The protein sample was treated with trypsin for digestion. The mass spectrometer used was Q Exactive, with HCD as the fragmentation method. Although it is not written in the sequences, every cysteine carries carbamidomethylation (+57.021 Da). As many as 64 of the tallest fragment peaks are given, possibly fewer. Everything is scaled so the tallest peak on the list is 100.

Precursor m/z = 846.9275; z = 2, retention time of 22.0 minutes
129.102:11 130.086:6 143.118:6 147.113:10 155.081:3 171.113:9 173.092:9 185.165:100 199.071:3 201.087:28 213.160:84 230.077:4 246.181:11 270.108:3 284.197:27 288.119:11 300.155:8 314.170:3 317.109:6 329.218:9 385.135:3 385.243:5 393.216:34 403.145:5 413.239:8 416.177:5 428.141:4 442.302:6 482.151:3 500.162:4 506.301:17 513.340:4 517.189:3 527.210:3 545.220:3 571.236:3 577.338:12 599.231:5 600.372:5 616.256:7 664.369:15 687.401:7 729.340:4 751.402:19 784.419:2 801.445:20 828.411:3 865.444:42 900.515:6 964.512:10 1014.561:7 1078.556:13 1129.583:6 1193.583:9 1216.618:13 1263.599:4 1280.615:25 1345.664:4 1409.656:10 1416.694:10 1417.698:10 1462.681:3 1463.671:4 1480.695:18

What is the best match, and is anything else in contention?
IVAESDNVNSSAIM[+15.9949]VK (prob. 99%)

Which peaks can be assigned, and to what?
y1-H2O 129.102, y1-NH3 130.086, internal VA-CO 143.118, y1 147.113, internal VA 171.113, internal AE-CO 173.092, a2 185.165, internal AE 201.087, b2 213.160, internal DN 230.077, y2 246.181, internal AES-H2O 270.108, b3 284.197, internal AES 288.119, internal VAE 300.155, internal SDN 317.109, y3-CH4SO 329.218, a4 385.243, y3 393.216, internal AESD 403.145, b4 413.239, internal SDNV 416.177, y4-CH4SO 442.302, y4 506.301, y5-CH4SO 513.340, y5 577.338, y6-CH4SO 600.372, y6 664.369, y7-CH4SO 687.401, b7 729.340, y7 751.402, y8-CH4SO 801.445, b8 828.411, y8 865.444, y9-CH4SO 900.515, y9 964.512, y10-CH4SO 1014.561, y10 1078.556, y11-CH4SO 1129.583, y11 1193.583, y12-CH4SO 1216.618, y12-NH3 1263.599, y12 1280.615, y13-CH4SO 1345.664, y13 1409.656, y14-CH4SO 1416.694, y14-CH4SO M+1 1417.698, y14-H2O 1462.681, y14-NH3 1463.671, y14 1480.695

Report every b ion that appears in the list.
b2, b3, b4, b7 and b8.